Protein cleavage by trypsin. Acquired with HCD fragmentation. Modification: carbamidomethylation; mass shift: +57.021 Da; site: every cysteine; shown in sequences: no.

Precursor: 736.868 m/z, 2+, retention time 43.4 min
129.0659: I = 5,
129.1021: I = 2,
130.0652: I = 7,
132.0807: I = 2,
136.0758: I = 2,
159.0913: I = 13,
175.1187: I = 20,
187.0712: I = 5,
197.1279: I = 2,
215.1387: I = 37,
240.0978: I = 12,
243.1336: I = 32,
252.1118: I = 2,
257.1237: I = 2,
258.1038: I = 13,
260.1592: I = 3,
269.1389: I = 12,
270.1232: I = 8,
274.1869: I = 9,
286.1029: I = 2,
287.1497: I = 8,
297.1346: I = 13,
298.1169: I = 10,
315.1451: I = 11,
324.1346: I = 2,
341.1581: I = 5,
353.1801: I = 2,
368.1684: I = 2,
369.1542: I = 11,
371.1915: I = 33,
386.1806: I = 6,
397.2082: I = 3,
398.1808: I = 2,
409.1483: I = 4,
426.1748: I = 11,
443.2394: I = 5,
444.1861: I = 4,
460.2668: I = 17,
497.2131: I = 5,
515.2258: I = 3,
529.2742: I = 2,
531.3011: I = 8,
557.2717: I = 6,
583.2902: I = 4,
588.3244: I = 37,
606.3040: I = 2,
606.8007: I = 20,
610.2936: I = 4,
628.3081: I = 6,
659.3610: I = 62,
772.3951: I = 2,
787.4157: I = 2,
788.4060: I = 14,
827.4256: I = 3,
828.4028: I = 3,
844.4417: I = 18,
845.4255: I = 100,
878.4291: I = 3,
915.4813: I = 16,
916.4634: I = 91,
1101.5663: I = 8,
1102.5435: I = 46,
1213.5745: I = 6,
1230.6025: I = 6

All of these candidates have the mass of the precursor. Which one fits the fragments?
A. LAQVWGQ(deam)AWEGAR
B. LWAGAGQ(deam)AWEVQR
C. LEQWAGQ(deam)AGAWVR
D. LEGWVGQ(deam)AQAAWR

Which one? C, LEQWAGQ(deam)AGAWVR. b and y ions matched: 1 for A, 3 for B, 15 for C and 3 for D.

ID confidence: near certain, 99%
Interpreted peaks: 845.4255 -> y8, 916.4634 -> y9, 659.3610 -> y6, 1102.5435 -> y10, 588.3244 -> y5, 215.1387 -> a2, 371.1915 -> b3, 243.1336 -> b2, 175.1187 -> y1, 460.2668 -> y3, 788.4060 -> y7, 159.0913 -> imm W, 426.1748 -> int(EQW-H2O), 315.1451 -> int(QW), 274.1869 -> y2, 531.3011 -> y4, 287.1497 -> int(QW-CO), 557.2717 -> b4, 1230.6025 -> y11, 628.3081 -> b5, 386.1806 -> int(QWA), 1213.5745 -> y11-NH3, 187.0712 -> int(GQ(deam)), 129.0659 -> int(AG), 443.2394 -> y3-NH3, 610.2936 -> b5-H2O, 444.1861 -> int(EQW), 828.4028 -> y8-NH3, 515.2258 -> int(EQWA), 353.1801 -> b3-H2O, 529.2742 -> a4